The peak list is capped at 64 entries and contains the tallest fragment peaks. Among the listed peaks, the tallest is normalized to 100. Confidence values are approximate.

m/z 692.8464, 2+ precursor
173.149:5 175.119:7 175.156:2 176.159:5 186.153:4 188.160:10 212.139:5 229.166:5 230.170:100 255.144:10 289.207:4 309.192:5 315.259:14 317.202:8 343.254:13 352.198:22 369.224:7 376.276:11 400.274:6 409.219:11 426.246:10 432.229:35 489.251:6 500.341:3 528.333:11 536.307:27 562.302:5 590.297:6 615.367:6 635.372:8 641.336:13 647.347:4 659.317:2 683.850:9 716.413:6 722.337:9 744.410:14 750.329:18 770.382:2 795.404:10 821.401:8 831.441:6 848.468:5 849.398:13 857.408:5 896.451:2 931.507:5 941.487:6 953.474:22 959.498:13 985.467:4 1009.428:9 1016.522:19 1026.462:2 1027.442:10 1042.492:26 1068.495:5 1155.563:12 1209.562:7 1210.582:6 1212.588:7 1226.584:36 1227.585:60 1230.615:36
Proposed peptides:
* [+229.1629]-SDGTC[+57.0215]VC[+57.0215]K[+229.1629] | 0.90
Monoisotopic mass: 1383.6892 Da
Mass error: -7.9 ppm
Intensity explained: 40%
Bonds covered: 7 of 7
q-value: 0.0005
Neutral mass: 1383.678 Da
Fragment ions: [(376.276, "y1"), (536.307, "y2"), (635.372, "y3"), (795.404, "y4"), (896.451, "y5"), (953.474, "y6"), (1068.495, "y7"), (317.202, "b1"), (432.229, "b2"), (489.251, "b3"), (590.297, "b4"), (750.329, "b5"), (849.398, "b6"), (1009.428, "b7"), (289.207, "a1"), (562.302, "a4"), (722.337, "a5"), (821.401, "a6"), (683.850, "precursor-H2O++"), (230.170, "cleaved tag")]

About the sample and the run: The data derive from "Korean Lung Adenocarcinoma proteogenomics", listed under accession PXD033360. Taxonomy: Homo sapiens. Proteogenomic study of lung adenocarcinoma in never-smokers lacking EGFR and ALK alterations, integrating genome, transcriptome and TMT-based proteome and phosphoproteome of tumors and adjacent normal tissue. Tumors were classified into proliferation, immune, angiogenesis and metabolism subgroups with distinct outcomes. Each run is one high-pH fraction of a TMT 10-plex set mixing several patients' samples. Sample conditions: material: lung tissue; clinical group: never-smoker lung adenocarcinoma without EGFR or ALK alteration; extract: tryptic peptides, high-pH reversed-phase fraction, global proteome; fraction: 8. Protease for the digest: trypsin. Instrument: Q Exactive, HCD.